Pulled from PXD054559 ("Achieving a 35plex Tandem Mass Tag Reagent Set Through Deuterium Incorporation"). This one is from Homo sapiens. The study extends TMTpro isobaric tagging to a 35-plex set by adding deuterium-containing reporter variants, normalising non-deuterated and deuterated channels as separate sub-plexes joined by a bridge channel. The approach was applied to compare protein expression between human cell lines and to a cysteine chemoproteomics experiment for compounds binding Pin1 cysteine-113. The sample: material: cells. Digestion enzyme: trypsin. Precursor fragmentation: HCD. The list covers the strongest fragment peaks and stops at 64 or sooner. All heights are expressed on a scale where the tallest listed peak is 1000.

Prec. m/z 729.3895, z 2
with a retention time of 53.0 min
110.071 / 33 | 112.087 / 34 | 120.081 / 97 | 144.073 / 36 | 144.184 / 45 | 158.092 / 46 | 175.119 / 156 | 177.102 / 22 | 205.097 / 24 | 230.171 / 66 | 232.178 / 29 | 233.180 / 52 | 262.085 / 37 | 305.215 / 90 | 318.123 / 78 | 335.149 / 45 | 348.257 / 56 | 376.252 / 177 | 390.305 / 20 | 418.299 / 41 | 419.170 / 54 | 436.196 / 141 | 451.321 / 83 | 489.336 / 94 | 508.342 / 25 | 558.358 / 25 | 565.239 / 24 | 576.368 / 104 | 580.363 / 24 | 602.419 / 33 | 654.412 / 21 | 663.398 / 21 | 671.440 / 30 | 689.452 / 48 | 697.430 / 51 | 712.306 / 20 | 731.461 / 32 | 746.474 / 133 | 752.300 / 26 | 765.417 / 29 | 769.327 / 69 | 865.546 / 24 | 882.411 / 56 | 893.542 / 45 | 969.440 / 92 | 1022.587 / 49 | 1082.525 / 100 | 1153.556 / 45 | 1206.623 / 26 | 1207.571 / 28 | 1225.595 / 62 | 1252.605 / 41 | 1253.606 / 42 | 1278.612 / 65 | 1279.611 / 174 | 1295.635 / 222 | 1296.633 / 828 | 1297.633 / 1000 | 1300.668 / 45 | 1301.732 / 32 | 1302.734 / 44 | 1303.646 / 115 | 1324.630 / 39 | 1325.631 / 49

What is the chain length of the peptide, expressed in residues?
Peptide length = 10 residues.

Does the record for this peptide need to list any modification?
Yes. Reportable: a TMTpro tag on the N-terminus and carbamidomethylation on C9.

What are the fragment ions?
376.252 = b1, 175.119 = y1, 436.196 = y3, 746.474 = b5, 576.368 = b3, 1082.525 = y9, 120.081 = F immonium, 489.336 = b2, 969.440 = y8, 305.215 = intact tag, 318.123 = y2-NH3, 769.327 = y6, 882.411 = y7, 348.257 = a1, 419.170 = y3-NH3, 1022.587 = b7, 689.452 = b4, 158.092 = y1-NH3, 893.542 = b6, 335.149 = y2, 112.087 = R-NH3 immonium, 671.440 = b4-H2O, 752.300 = y6-NH3, 558.358 = b3-H2O, 865.546 = a6, 565.239 = y4, 712.306 = y5

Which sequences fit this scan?
[TMTpro]-ALSIGFETC[Carbamidomethyl]R
Estimated confidence: near certain

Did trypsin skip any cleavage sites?
Count: 0.